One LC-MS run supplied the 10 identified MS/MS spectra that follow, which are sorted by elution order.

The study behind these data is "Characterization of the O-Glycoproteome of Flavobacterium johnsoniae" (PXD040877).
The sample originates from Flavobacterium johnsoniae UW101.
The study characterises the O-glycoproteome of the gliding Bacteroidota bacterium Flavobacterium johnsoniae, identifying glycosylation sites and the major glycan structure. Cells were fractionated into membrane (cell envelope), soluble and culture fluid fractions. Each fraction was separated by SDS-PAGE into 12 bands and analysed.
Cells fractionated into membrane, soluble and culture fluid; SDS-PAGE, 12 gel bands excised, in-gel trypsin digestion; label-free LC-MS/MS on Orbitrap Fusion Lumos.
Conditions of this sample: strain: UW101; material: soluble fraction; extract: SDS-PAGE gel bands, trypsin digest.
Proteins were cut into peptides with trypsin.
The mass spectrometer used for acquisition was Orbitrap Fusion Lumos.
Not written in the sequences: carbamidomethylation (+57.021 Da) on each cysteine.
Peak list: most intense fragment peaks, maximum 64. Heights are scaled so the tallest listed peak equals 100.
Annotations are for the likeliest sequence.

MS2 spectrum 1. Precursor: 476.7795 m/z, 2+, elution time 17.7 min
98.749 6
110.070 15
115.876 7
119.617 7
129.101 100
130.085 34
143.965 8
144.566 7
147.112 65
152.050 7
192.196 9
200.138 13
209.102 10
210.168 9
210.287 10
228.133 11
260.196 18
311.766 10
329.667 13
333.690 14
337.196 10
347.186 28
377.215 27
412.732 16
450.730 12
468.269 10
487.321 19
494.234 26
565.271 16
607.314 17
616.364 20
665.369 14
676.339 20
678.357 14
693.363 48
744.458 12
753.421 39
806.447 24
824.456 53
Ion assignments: 110.070 = immonium H; 129.101 = y1-18; 130.085 = y1-17; 147.112 = y1; 200.138 = b2; 209.102 = AH internal; 228.133 = NL internal; 260.196 = y2; 337.196 = b3; 347.186 = b6^2+; 377.215 = y6^2+; 412.732 = y7^2+; 468.269 = prec-17^2+; 487.321 = y4; 494.234 = HENL internal; 616.364 = y5; 665.369 = a6; 676.339 = b6-17; 693.363 = b6; 753.421 = y6; 806.447 = b7; 824.456 = y7
Peptide candidates:
- KAHENLLK, 0.99
PTMs: none
Intensity explained: 78%
Species: Flavobacterium johnsoniae
Neutral mass: 951.544 Da

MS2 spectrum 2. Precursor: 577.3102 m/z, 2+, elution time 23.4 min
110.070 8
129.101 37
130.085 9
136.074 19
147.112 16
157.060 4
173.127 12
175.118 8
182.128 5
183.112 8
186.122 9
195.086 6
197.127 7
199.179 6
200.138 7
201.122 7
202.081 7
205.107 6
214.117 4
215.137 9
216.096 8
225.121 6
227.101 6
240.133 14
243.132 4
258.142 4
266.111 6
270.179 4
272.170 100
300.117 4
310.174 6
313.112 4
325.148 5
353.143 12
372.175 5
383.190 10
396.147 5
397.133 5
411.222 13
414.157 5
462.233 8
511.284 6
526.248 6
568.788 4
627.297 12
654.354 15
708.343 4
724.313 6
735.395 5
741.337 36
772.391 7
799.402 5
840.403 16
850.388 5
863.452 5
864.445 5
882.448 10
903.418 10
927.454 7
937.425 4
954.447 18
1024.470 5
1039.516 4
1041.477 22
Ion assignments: 175.118 = y1; 215.137 = a2; 225.121 = b2-18; 243.132 = b2; 272.170 = y2; 372.175 = b3; 383.190 = PGLD internal; 864.445 = b8-18; 882.448 = b8
Peptide candidates:
- ELEKPGLDPR, 0.99
PTMs: none
Intensity explained: 24%
Species: Flavobacterium johnsoniae
Neutral mass: 1152.606 Da

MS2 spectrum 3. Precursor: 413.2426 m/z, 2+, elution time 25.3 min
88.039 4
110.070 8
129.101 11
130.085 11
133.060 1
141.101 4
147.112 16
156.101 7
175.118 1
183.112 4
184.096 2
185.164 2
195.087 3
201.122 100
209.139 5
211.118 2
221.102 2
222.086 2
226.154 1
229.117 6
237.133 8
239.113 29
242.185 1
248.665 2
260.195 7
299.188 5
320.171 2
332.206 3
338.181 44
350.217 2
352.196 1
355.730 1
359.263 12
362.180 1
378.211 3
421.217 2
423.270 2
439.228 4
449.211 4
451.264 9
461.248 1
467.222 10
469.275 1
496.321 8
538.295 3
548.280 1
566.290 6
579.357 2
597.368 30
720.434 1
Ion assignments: 88.039 = a1; 110.070 = immonium H; 129.101 = y1-18; 130.085 = y1-17; 147.112 = y1; 201.122 = a2; 209.139 = HV-28 internal; 211.118 = TH-28 internal; 221.102 = TH-18 internal; 229.117 = b2; 237.133 = HV internal; 239.113 = TH internal; 242.185 = y2-18; 248.665 = y4^2+; 260.195 = y2; 299.188 = y5^2+; 320.171 = THV-18 internal; 338.181 = THV internal; 350.217 = HVL internal; 352.196 = ITH internal; 355.730 = y6^2+; 359.263 = y3; 439.228 = a4; 449.211 = b4-18; 451.264 = ITHV internal; 467.222 = b4; 496.321 = y4; 538.295 = a5; 548.280 = b5-18; 566.290 = b5; 579.357 = y5-18; 597.368 = y5
Peptide candidates:
- DITHVLK, 0.99
PTMs: none
Intensity explained: 89%
Species: Flavobacterium johnsoniae
Neutral mass: 824.471 Da

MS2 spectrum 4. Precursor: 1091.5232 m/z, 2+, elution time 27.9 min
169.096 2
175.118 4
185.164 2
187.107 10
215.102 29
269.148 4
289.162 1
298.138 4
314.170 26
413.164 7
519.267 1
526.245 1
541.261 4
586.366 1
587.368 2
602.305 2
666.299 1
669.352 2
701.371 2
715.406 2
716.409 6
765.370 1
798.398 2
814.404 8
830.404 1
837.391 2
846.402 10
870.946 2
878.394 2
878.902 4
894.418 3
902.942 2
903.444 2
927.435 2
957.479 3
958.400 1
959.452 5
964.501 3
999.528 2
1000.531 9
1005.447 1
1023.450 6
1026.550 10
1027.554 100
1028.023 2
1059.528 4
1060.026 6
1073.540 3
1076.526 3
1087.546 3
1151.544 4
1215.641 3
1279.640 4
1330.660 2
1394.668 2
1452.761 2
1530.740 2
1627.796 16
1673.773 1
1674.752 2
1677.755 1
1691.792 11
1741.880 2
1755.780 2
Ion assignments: 175.118 = y1; 187.107 = a2; 215.102 = b2; 289.162 = y2; 298.138 = PAE internal; 314.170 = b3; 413.164 = PAED internal; 519.267 = y4-64; 541.261 = PAEDK internal; 666.299 = y5-64; 669.352 = PAEDKK internal; 765.370 = y6-64; 846.402 = y14-64^2+; 878.394 = y14^2+; 958.400 = y7; 1023.450 = y8-64; 1059.528 = prec-64^2+; 1060.026 = prec-64^2+ 13C; 1151.544 = y9-64; 1279.640 = y10-64; 1394.668 = y11-64; 1452.761 = b13; 1691.792 = y14-64; 1755.780 = y14
Peptide candidates:
- DVVLPAEDKKEEVM[+15.9949]FM[+15.9949]NR, 0.90
PTMs: oxidation on M14 and oxidation on M16
Intensity explained: 39%
Species: Flavobacterium johnsoniae
Neutral mass: 2181.032 Da

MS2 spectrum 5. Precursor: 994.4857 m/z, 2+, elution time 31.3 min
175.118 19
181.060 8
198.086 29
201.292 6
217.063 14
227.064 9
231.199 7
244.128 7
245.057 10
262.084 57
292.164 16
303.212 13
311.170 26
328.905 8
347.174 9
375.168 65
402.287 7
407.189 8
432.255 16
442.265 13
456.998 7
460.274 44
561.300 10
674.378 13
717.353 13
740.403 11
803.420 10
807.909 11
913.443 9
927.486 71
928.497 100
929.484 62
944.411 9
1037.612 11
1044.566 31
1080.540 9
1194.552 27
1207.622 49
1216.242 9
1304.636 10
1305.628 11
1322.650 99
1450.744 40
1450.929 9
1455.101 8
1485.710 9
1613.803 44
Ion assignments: 198.086 = b2-64; 244.128 = KD internal; 245.057 = b2-17; 262.084 = b2; 292.164 = YK internal; 303.212 = y2; 311.170 = b3-64; 347.174 = a3; 375.168 = b3; 407.189 = YKD internal; 432.255 = y3; 561.300 = y4; 674.378 = y5; 717.353 = b6-64; 803.420 = y6; 944.411 = b7; 1044.566 = y8; 1207.622 = y9; 1304.636 = y10-18; 1305.628 = y10-17; 1322.650 = y10; 1450.744 = y11; 1613.803 = y12
Peptide candidates:
- M[+15.9949]NIYKDYIQEIEERK, 0.99
PTMs: oxidation on M1
Intensity explained: 55%
Species: Flavobacterium johnsoniae
Neutral mass: 1986.957 Da

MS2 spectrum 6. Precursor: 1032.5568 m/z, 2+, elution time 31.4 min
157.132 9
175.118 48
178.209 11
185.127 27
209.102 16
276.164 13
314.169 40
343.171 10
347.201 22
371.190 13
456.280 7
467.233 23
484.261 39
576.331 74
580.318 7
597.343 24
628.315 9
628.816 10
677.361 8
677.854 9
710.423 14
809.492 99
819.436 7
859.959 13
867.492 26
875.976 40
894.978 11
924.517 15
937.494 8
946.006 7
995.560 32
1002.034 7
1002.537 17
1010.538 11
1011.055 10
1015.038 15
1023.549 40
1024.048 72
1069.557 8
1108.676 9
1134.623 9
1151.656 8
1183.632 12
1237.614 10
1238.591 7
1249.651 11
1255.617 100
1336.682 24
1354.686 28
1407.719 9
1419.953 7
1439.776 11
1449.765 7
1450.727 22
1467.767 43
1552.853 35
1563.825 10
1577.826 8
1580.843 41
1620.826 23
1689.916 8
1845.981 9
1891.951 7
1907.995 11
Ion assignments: 157.132 = a2; 175.118 = y1; 185.127 = b2; 209.102 = HA internal; 276.164 = y2; 314.169 = b3; 343.171 = DRA internal; 347.201 = y3; 371.190 = AELG internal; 467.233 = y4-17; 484.261 = y4; 576.331 = y10^2+; 580.318 = y5-17; 597.343 = y5; 628.315 = b12^2+; 628.816 = b12^2+ 13C; 677.361 = y12^2+; 710.423 = y6; 809.492 = y7; 819.436 = y15^2+; 875.976 = y16^2+; 894.978 = b17^2+; 924.517 = y8; 995.560 = y9; 1023.549 = prec-18^2+; 1024.048 = prec-17^2+; 1069.557 = b10; 1134.623 = y10-17; 1151.656 = y10; 1237.614 = b12-18; 1238.591 = b12-17; 1249.651 = y11-17; 1255.617 = b12; 1336.682 = b13-18; 1354.686 = b13; 1439.776 = a14; 1449.765 = b14-18; 1467.767 = b14; 1552.853 = a15; 1563.825 = b15-17; 1580.843 = b15; 1620.826 = y15-17
Peptide candidates:
- IAELGLNSDRADVIIHATR, 0.99
PTMs: none
Intensity explained: 82%
Species: Flavobacterium johnsoniae
Neutral mass: 2063.099 Da

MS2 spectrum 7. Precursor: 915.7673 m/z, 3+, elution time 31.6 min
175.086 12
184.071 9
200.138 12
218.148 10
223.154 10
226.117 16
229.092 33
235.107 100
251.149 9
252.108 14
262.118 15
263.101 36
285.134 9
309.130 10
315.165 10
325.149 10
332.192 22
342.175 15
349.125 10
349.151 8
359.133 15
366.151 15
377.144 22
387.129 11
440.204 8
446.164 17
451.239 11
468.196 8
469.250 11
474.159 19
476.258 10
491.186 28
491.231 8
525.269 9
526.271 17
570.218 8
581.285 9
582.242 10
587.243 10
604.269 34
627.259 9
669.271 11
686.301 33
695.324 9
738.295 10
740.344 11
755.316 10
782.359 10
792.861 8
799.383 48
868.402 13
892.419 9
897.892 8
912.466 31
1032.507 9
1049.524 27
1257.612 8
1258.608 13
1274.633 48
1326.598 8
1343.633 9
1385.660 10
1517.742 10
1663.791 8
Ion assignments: 200.138 = y2-18; 218.148 = y2; 223.154 = HL-28 internal; 226.117 = QP internal; 229.092 = NN internal; 235.107 = a2; 251.149 = HL internal; 252.108 = NH internal; 262.118 = FN internal; 263.101 = b2; 285.134 = HF internal; 309.130 = GHN internal; 315.165 = y3-17; 332.192 = y3; 342.175 = NNL internal; 349.151 = a3; 359.133 = b3-18; 366.151 = NNH internal; 377.144 = b3; 451.239 = y4-18; 469.250 = y4; 474.159 = b4-17; 476.258 = PQHL internal; 491.186 = b4; 491.231 = QPQH internal; 525.269 = y9^2+; 526.271 = y5; 587.243 = b5-17; 604.269 = b5; 669.271 = y6-17; 686.301 = y6; 782.359 = y7-17; 799.383 = y7; 892.419 = y15-17^2+; 912.466 = y8; 1032.507 = y9-17; 1049.524 = y9; 1257.612 = y11-17; 1274.633 = y11; 1385.660 = y12-17; 1663.791 = y14
Peptide candidates:
- DFNNLLNNHFNQPQHLLCGHNAK, 0.99
PTMs: only the fixed ones
Intensity explained: 77%
Species: Flavobacterium johnsoniae
Neutral mass: 2744.280 Da

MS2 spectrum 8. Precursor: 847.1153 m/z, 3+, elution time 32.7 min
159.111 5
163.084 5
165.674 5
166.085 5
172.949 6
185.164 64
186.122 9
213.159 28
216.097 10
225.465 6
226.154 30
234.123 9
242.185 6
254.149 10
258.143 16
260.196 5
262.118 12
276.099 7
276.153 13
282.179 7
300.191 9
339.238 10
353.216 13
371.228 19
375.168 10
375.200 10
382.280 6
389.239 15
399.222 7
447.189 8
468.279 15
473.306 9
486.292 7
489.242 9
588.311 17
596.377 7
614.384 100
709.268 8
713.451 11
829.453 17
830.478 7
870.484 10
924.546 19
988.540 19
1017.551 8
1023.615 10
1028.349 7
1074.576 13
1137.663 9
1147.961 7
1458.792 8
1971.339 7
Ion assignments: 185.164 = a2; 213.159 = b2; 216.097 = TN internal; 226.154 = PK internal; 242.185 = LK internal; 258.143 = y2-18; 276.099 = M[+15.9949]Q internal; 276.153 = y2; 282.179 = b3-18; 300.191 = b3; 339.238 = PKL internal; 353.216 = b4-18; 371.228 = b4; 375.168 = VM[+15.9949]Q internal; 389.239 = y3; 468.279 = PKLE internal; 596.377 = y5-18; 614.384 = y5; 713.451 = y6; 870.484 = b8; 924.546 = y8-64; 988.540 = y8; 1017.551 = b9; 1023.615 = y9-64; 1074.576 = b10; 1137.663 = y10-64; 1458.792 = y13-64
Peptide candidates:
- VISALKEEFGYTNVM[+15.9949]QVPKLEK, 0.99
PTMs: oxidation on M15
Intensity explained: 71%
Species: Flavobacterium johnsoniae
Neutral mass: 2538.324 Da

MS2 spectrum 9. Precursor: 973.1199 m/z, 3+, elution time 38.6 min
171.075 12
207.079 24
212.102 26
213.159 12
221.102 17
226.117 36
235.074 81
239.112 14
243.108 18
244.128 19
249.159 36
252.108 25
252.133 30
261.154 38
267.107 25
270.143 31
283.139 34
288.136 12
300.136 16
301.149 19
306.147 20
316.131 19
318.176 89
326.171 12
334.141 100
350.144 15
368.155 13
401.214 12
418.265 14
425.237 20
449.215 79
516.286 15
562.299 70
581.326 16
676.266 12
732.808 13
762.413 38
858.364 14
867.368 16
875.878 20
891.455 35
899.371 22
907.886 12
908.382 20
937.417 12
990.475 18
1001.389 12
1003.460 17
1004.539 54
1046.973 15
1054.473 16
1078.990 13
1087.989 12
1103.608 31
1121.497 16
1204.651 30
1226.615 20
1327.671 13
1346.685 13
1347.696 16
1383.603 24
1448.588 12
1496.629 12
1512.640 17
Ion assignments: 171.075 = b2-64; 207.079 = a2; 213.159 = VL internal; 221.102 = HT-18 internal; 235.074 = b2; 239.112 = HT internal; 243.108 = NQ internal; 244.128 = y2-17; 252.108 = NH internal; 261.154 = y2; 267.107 = EH internal; 270.143 = b3-64; 301.149 = y3-17; 306.147 = a3; 316.131 = b3-18; 318.176 = y3; 334.141 = b3; 350.144 = EHT-18 internal; 368.155 = EHT internal; 449.215 = y4; 562.299 = y5; 762.413 = y7; 891.455 = y8; 899.371 = b15-17^2+; 907.886 = b15^2+; 908.382 = b15^2+ 13C; 990.475 = b9-64; 1004.539 = y9; 1054.473 = b9; 1103.608 = y10; 1204.651 = y11; 1383.603 = b12-64; 1512.640 = b13-64
Peptide candidates:
- M[+15.9949]SVLNQNHNMFDEHTVLETVLMGNK, 0.99
PTMs: oxidation on M1
Intensity explained: 66%
Species: Flavobacterium johnsoniae
Neutral mass: 2916.338 Da

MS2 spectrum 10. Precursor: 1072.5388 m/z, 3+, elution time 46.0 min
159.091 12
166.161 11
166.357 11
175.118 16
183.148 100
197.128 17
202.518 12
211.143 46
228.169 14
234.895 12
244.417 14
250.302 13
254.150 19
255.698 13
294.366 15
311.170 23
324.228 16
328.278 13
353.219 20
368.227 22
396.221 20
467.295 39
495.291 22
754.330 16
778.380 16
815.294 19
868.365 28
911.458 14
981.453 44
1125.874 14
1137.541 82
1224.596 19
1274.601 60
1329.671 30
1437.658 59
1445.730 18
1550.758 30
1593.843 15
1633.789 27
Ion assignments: 159.091 = immonium W; 175.118 = y1; 324.228 = IPI internal; 467.295 = a6; 495.291 = b6; 754.330 = y6; 868.365 = y7; 981.453 = y8; 1137.541 = y10; 1274.601 = y11; 1437.658 = y12; 1550.758 = y13; 1633.789 = y14-64
Peptide candidates:
- VGAGPIPILTNEGWLM[+15.9949]IYHGVINTCNGFR, 0.90
PTMs: oxidation on M16
Intensity explained: 46%
Species: Flavobacterium johnsoniae
Neutral mass: 3214.595 Da